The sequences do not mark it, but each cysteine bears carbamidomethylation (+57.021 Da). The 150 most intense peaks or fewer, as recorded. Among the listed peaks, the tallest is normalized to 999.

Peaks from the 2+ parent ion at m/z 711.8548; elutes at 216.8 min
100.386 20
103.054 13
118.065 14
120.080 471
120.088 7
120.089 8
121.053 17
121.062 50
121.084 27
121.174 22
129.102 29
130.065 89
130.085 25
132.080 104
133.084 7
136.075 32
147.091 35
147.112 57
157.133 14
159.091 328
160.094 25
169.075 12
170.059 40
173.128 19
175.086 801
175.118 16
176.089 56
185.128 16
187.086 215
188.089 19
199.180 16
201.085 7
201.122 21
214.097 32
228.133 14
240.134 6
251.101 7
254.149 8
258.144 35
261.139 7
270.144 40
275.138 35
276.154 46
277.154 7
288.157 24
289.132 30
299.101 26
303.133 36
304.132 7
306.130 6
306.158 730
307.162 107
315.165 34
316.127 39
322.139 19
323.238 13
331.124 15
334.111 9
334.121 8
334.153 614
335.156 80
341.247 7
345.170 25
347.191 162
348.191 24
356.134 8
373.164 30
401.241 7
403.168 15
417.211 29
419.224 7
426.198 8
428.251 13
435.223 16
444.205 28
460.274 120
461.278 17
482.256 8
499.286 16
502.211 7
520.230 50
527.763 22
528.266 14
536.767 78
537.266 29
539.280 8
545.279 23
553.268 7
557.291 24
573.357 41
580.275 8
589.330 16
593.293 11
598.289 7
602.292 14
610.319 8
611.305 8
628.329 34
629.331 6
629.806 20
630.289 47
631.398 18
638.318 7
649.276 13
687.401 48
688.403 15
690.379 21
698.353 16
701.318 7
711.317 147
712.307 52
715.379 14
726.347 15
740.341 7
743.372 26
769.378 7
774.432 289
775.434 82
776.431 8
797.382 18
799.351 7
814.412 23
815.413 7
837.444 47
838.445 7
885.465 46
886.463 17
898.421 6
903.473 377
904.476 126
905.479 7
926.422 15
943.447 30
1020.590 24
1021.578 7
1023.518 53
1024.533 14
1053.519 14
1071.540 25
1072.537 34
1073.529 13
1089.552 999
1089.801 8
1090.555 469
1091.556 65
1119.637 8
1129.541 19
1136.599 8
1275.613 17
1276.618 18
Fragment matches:
147.112  y1
276.154  y2
347.191  y3
460.274  y4
573.357  y5
687.401  y6
774.432  y7
903.473  y8
1089.552  y9
545.279  y9^2
638.318  y10^2
334.153  b2
520.230  b3
649.276  b4
129.102  y1-H2O
130.085  y1-NH3
258.144  y2-H2O
885.465  y8-H2O
1071.540  y9-H2O
536.767  y9-NH3^2
629.806  y10-NH3^2
1129.541  b9-H2O
306.158  a2
157.133  LA-CO internal
185.128  LA internal
201.085  AE internal
228.133  NL internal
315.165  SNL internal
316.127  WE internal
331.124  ESN internal
345.170  WW-CO internal
373.164  WW internal
428.251  SNLL internal
444.205  ESNL internal
120.080  F immonium
159.091  W immonium
160.094  W immonium iso1
307.162  a2 iso1
335.156  b2 iso1
348.191  y3 iso1
461.278  y4 iso1
537.266  y9-NH3^2 iso1
688.403  y6 iso1
775.434  y7 iso1
776.431  y7 iso2
886.463  y8-H2O iso1
904.476  y8 iso1
905.479  y8 iso2
1090.555  y9 iso1
1091.556  y9 iso2
Peptide: FWWESNLLAEK
Match confidence: almost certain, 99%
Other contenders: n/a
Mods: none | Calculated mass: 1421.6980 Da | Error: -2.0 ppm | Matched intensity: 66% | Bond coverage: 10 of 10 | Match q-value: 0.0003 | Stretches of unproven order: none

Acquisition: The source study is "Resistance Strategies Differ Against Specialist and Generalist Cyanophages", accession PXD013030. Proteins were cut into peptides with trypsin. Instrument = Q Exactive; fragmentation = HCD.